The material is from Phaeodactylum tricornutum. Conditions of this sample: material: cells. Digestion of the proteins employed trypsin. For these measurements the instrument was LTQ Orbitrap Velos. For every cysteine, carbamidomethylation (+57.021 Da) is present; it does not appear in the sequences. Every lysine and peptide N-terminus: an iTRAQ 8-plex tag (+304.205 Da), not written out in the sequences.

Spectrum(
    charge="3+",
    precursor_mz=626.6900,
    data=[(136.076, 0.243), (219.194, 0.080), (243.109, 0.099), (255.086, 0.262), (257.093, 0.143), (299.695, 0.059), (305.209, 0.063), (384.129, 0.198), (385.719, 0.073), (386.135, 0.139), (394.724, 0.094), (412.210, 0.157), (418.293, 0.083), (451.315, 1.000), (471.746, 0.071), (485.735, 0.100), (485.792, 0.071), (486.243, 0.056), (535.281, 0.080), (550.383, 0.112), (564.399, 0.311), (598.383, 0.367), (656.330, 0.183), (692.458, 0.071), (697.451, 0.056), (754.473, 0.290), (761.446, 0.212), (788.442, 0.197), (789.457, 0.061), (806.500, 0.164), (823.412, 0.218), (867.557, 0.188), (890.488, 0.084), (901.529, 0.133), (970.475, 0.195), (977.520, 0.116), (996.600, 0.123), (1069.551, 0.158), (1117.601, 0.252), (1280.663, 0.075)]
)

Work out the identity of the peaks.
136.08 Imm-Y
299.70 y2^2+
305.21 whole tag
418.29 b1
451.32 y1
598.38 y2
761.45 y3
788.44 b5
890.49 y4
901.53 b6
977.52 y5
1117.60 b8
1280.66 b9

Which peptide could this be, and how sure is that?
LGPSELSEYFK (prob. 99%)

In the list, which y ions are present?
y1, y2, y3, y4 and y5.

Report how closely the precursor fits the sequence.
The expected m/z is 626.6871, making the error +4.6 ppm.

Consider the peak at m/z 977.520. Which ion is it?
The ion at m/z 977.520 is y5, corresponding to the last 5 residues (SEYFK), charge 1+.